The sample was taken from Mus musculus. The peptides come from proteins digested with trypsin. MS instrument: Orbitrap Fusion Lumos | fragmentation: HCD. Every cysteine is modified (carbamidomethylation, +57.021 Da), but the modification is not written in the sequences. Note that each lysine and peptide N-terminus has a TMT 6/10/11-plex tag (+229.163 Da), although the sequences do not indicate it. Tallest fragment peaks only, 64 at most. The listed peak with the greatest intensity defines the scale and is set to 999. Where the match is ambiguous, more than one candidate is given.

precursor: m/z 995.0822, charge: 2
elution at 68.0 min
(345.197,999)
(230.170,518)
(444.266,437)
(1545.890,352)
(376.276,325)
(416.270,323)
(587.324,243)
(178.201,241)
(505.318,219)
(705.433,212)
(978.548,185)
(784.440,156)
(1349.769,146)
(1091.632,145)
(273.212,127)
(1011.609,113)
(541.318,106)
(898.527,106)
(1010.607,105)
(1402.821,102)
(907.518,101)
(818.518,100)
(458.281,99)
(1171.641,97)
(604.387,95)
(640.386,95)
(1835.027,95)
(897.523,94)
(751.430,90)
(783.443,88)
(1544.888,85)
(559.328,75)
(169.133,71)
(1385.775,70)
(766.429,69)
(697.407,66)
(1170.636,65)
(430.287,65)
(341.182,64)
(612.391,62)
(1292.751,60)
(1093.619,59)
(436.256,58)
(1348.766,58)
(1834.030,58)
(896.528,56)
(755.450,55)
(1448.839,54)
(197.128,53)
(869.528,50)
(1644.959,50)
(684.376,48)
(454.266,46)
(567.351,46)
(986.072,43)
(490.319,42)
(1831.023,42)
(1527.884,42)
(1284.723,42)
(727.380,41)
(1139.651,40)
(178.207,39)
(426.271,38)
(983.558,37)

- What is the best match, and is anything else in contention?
  DLEPVLSVGVFNNK
Confidence: probable, 90%
Could also be: none in contention

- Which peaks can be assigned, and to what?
  m/z 376.276: y1
m/z 490.319: y2
m/z 751.430: y4
m/z 907.518: y6
m/z 1093.619: y8
m/z 1402.821: y11
m/z 1644.959: y13
m/z 345.197: b1
m/z 458.281: b2
m/z 587.324: b3
m/z 684.376: b4
m/z 783.443: b5
m/z 896.528: b6
m/z 983.558: b7
m/z 1139.651: b9
m/z 1385.775: b11
m/z 430.287: a2
m/z 559.328: a3
m/z 755.450: a5
m/z 986.072: prec-H2O(2+)
m/z 230.170: cleaved tag
Another precursor seems to contribute: DVPVGSIICITVEK [z=2] - b2 444.266, y2 505.318, b3 541.318, y3 604.387, b4 640.386, b5 697.407, y4 705.433, b6 784.440, y5 818.518, b7 897.523, y6 978.548, b8 1010.607, y7 1091.632, b9 1170.636, y10 1348.766, y12 1544.888